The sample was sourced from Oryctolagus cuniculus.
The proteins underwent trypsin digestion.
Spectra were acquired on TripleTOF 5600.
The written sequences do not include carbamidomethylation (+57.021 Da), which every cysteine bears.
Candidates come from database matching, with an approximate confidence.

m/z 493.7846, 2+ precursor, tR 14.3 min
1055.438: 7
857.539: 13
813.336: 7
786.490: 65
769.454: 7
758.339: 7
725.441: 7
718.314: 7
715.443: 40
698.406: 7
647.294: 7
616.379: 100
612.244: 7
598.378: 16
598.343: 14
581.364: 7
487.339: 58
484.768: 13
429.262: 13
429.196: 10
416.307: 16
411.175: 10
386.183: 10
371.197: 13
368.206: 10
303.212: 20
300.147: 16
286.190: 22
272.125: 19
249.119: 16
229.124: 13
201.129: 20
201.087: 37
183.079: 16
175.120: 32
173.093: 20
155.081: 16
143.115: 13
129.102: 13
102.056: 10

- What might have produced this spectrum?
  EAAVEALKR
How sure: very strong

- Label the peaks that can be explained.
  a1+ = 102.056, a2+ = 173.093, y1+ = 175.120, b2-H2O+ = 183.079, b2+ = 201.087, b3+ = 272.125, y2-NH3+ = 286.190, y2+ = 303.212, b4+ = 371.197, y8++ = 429.262, y4+ = 487.339, y5-H2O+ = 598.378, y5+ = 616.379, y6+ = 715.443, y7-NH3+ = 769.454, y7+ = 786.490

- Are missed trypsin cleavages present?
  It contains 1, located after K8.

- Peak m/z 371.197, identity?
  The annotation at m/z 371.197 is b4+, which stands for the first 4 residues (EAAV), charge 1+.

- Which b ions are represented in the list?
  b2, b3 and b4.